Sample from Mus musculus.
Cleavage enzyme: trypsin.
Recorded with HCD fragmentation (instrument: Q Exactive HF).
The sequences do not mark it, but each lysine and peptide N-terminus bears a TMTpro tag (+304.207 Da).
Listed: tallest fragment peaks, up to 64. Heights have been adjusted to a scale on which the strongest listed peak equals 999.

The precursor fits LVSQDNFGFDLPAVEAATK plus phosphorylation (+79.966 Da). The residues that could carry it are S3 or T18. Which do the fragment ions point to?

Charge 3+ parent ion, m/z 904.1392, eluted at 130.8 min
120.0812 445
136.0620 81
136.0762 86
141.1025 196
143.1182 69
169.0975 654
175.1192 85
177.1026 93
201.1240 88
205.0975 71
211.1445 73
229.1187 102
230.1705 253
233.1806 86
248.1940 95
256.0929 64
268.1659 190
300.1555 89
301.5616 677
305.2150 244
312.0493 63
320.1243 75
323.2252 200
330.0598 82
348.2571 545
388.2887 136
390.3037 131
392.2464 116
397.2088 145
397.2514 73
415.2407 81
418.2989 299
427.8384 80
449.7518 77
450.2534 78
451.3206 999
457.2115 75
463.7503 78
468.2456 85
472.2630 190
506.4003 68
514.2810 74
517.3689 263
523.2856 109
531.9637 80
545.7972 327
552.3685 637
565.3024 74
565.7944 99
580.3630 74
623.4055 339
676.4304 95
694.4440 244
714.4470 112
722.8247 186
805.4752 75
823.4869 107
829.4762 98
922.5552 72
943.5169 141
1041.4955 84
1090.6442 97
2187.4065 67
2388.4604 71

Fits S3, not T18: y(2) at 552.3685, y(3) at 623.4055 and y(4) at 694.4440. Site: S3. Peptide: LVS[Phospho]QDNFGFDLPAVEAATK.

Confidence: 99%
Annotation: imm. F at 120.0812; int(PAV) at 268.1659; int(AVE) at 300.1555; intact tag at 305.2150; int(GFD) at 320.1243; a(1) at 390.3037; int(DLPA) at 397.2088; b(1) at 418.2989; y(1) at 451.3206; int(PAVEA) at 468.2456; b(2) at 517.3689; y(2) at 552.3685; y(3) at 623.4055; y(4)-H2O at 676.4304; y(4) at 694.4440; b(4)-H3PO4 at 714.4470; y(5)-H2O at 805.4752; y(5) at 823.4869; b(5)-H3PO4 at 829.4762; y(6) at 922.5552; b(6)-H3PO4 at 943.5169; b(6) at 1041.4955; y(8) at 1090.6442